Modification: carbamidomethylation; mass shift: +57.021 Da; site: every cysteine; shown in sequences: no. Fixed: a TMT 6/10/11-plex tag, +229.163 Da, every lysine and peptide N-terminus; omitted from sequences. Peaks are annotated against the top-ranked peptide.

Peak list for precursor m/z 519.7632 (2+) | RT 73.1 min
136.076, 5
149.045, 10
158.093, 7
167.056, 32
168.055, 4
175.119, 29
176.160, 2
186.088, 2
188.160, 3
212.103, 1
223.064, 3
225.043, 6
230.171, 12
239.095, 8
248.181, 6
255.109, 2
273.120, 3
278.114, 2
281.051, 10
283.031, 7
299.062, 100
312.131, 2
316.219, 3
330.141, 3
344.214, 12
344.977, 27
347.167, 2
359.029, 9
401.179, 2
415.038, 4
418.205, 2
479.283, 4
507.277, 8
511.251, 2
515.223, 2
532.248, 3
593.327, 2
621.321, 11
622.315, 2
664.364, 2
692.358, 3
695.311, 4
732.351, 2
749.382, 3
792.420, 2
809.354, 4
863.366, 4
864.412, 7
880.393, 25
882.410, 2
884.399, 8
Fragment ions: Imm-Y (136.08), y1-NH3 (158.09), y1 (175.12), tag ion (230.17), y2-NH3 (273.12), a1 (316.22), y3-NH3 (330.14), b1 (344.21), y3 (347.17), y4-NH3 (401.18), y4 (418.21), a2 (479.28), b2 (507.28), p-NH3++ (511.25), y5-NH3 (515.22), y5 (532.25), a3 (593.33), b3 (621.32), a4 (664.36), b4 (692.36), y6 (695.31), b5-NH3 (732.35), b5 (749.38), b6 (864.41)
Best candidate: NYNAGDR
Assignment confidence: 0.99
Other contenders: none
Elemental formula: C40[13C]4H68N13[15N]O15
Calculated mass: 1037.5093 Da
Explained intensity: 31%
From protein: Lysozyme C (LYZ, P61626)
Taxon: Homo sapiens
Observed mass: 1037.512 Da
Termini: one end was not made by the enzyme
Stretches of unproven order: none

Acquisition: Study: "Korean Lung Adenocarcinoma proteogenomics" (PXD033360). The sample originates from Homo sapiens. Sample details: material: lung tissue; clinical group: never-smoker lung adenocarcinoma without EGFR or ALK alteration; extract: tryptic peptides, high-pH reversed-phase fraction, global proteome; fraction: 18. The protease used was trypsin. Data were collected with HCD fragmentation on Q Exactive.